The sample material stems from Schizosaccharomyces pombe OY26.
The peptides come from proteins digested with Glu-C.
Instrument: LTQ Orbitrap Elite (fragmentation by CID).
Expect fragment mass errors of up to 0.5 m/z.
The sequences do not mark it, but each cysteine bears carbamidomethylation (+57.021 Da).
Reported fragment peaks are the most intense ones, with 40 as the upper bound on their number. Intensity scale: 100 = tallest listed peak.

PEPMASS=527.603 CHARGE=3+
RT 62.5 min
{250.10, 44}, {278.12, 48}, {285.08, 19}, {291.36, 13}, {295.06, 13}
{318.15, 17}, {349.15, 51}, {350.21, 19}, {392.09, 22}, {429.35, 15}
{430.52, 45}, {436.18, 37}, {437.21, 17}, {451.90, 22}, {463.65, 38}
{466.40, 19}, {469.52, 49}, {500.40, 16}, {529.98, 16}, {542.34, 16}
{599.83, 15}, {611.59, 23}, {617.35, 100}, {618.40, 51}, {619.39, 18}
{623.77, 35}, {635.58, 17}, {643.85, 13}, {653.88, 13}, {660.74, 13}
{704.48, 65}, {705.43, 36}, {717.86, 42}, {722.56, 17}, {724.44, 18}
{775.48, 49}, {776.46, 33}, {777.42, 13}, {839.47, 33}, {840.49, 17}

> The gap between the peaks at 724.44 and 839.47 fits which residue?
The distance between the peaks is 115.03, which fits the residue mass of aspartate (D), 115.03.

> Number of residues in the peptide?
13 residues.

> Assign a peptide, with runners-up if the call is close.
* HFEKTVDIKSTFE (confident)

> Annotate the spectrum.
295.06 is y2 | 611.59 is y5 | 724.44 is y6 | 839.47 is y7 | 722.56 is y12^2 | 285.08 is b2 | 542.34 is b4 | 429.35 is b7^2 | 643.85 is b11^2 | 717.86 is b12^2 | 840.49 is y7 M+1

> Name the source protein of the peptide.
Large ribosomal subunit protein uL3A (rpl301, P40372), residues 198 to 210 (not unique: other genes encoding it, 1).

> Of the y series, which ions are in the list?
y2, y5, y6, y7 and y12.

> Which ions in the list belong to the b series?
b2, b4, b7, b11 and b12.

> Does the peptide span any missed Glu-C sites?
1, on the C-terminal side of E3.